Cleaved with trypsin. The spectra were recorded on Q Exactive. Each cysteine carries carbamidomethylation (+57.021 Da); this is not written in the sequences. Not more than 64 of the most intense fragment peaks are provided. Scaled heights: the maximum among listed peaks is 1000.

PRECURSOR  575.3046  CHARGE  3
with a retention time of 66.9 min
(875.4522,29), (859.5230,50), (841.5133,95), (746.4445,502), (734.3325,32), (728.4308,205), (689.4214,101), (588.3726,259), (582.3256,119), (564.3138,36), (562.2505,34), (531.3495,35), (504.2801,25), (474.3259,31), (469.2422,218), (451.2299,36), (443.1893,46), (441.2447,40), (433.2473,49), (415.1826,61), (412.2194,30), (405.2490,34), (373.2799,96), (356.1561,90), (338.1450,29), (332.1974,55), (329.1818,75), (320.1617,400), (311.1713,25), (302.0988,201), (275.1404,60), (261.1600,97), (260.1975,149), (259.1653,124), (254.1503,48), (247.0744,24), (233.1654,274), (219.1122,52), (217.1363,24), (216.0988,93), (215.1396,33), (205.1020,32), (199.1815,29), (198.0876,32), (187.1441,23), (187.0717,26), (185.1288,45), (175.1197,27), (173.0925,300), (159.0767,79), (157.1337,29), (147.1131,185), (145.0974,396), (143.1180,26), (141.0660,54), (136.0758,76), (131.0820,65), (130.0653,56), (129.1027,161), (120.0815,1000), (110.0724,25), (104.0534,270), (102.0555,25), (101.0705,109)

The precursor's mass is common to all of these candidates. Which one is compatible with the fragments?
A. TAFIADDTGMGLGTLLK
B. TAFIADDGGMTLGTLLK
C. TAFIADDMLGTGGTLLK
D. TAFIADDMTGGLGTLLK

C, peptide TAFIADDMLGTGGTLLK.

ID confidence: probable
Alternatives: TAFLADDMLGTGGTLLK (unlikely)
Explained peaks, taking the likeliest candidate:
- y1, 147.1131
- y2, 260.1975
- y3, 373.2799
- y3 2+, 187.1441
- y4, 474.3259
- y5, 531.3495
- y6, 588.3726
- y7, 689.4214
- y8, 746.4445
- y9, 859.5230
- b2, 173.0925
- b3, 320.1617
- b4, 433.2473
- b5, 504.2801
- b7, 734.3325
- y1-H2O, 129.1027
- y8-H2O, 728.4308
- y9-H2O, 841.5133
- a2, 145.0974
- a4, 405.2490
- internal-GT-CO, 131.0820
- internal-GT-H2O, 141.0660
- internal-IA-CO, 157.1337
- internal-GT, 159.0767
- internal-IA, 185.1288
- internal-AD, 187.0717
- internal-GTG-H2O, 198.0876
- internal-TL, 215.1396
- internal-GTG, 216.0988
- internal-AF, 219.1122
- internal-FI-CO, 233.1654
- internal-DM, 247.0744
- internal-FI, 261.1600
- internal-ADD, 302.0988
- internal-LGTG, 329.1818
- internal-AFI, 332.1974
- internal-IADD, 415.1826
- immonium M, 104.0534
- immonium F, 120.0815